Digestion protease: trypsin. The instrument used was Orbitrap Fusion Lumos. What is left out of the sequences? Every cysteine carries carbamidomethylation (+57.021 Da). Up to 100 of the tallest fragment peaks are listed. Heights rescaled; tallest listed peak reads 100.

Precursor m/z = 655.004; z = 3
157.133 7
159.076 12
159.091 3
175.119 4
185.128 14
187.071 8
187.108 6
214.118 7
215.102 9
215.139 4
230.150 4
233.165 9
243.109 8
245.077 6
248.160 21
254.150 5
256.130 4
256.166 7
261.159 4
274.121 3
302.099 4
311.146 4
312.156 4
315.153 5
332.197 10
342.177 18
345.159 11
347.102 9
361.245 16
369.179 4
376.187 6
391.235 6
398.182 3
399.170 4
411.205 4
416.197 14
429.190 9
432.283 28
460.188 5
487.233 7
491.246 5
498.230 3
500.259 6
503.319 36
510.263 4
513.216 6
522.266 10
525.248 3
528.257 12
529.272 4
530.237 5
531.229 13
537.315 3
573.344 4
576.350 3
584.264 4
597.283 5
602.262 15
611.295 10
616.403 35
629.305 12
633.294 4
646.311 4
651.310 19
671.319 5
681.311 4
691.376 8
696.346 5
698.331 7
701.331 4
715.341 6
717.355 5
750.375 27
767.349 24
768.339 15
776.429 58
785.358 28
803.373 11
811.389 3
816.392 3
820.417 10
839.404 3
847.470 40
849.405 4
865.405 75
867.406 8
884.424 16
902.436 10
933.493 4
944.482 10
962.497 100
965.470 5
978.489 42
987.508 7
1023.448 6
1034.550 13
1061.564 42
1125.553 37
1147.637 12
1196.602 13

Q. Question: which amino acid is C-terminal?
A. It is lysine (K).

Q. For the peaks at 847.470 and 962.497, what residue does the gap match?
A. gap=115.027; residue=aspartate (D); residue mass=115.027

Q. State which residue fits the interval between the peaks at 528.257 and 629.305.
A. The step is 101.048; threonine (T) has residue mass 101.048 and matches it.

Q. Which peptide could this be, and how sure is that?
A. VNQWTSSVVDACLAALTK (0.99)

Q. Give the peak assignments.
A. 248.160 (y2), 361.245 (y3), 432.283 (y4), 503.319 (y5), 616.403 (y6), 776.429 (y7), 847.470 (y8), 962.497 (y9), 1061.564 (y10), 214.118 (b2), 342.177 (b3), 528.257 (b4), 629.305 (b5), 803.373 (b7), 902.436 (b8), 230.150 (y2-H2O), 944.482 (y9-H2O), 611.295 (b5-H2O), 698.331 (b6-H2O), 785.358 (b7-H2O), 884.424 (b8-H2O), 500.259 (a4), 159.076 (int. DA-CO), 187.071 (int. DA), 187.108 (int. SV), 215.102 (int. VD), 215.139 (int. LT), 243.109 (int. NQ), 256.166 (int. LAA), 274.121 (int. CL), 345.159 (int. ACL), 347.102 (int. DAC), 416.197 (int. ACLA), 429.190 (int. NQW), 460.188 (int. DACL), 530.237 (int. NQWT), 159.091 (W immonium)
Likely also present: LAFLDVEAFER [z=2] - 175.119 (y1), 185.128 (b2), 332.197 (b3), 522.266 (y4), 651.310 (y5), 750.375 (y6), 865.405 (y7), 978.489 (y8), 1125.553 (y9), 1196.602 (y10)